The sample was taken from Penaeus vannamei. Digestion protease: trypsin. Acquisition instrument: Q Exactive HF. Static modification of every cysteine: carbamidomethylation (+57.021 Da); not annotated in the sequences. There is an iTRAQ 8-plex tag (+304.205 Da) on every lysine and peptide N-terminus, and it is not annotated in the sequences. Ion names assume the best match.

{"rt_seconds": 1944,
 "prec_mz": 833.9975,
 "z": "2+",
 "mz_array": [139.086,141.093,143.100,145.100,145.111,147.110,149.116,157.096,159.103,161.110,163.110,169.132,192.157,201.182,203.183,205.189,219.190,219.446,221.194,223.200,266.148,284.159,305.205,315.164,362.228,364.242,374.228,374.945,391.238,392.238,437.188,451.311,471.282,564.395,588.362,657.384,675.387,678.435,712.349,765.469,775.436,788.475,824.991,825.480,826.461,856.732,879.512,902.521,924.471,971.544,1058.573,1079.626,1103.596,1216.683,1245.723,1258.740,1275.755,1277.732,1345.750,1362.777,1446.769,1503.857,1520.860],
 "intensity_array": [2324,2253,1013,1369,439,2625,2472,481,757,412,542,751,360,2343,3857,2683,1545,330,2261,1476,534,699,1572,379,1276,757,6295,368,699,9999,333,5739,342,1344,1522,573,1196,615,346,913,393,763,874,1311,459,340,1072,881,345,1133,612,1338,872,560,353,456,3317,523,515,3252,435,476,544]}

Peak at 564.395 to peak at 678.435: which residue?
Peak-to-peak difference 114.040; matches asparagine (N), residue mass 114.043.

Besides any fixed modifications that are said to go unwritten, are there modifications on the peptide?
No, there is none to report.

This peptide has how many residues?
Its length is 10 residues.

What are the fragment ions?
392.238	b1
451.311	y1
1275.755	y9
588.362	b3
564.395	y2
1079.626	y7
825.480	prec-NH3++
675.387	b4
971.544	b7-H2O
879.512	y5
765.469	y4
902.521	b6
824.991	prec-H2O++
1103.596	b8
788.475	b5
364.242	a1
284.159	int PVS
678.435	y3
657.384	b4-H2O
1216.683	b9
266.148	int PVS-H2O
1258.740	y9-NH3
315.164	int SLN
471.282	b2-H2O

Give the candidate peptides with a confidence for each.
#1 SPVSLNSNIK (confidence 0.99)

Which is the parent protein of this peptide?
Chymotrypsin BI (Q00871), residues 140 to 149 (shared; other genes: 2).

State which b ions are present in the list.
b1, b3, b4, b5, b6, b8 and b9.

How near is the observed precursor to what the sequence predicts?
Calculated m/z 834.0010 implies an error of -4.2 ppm.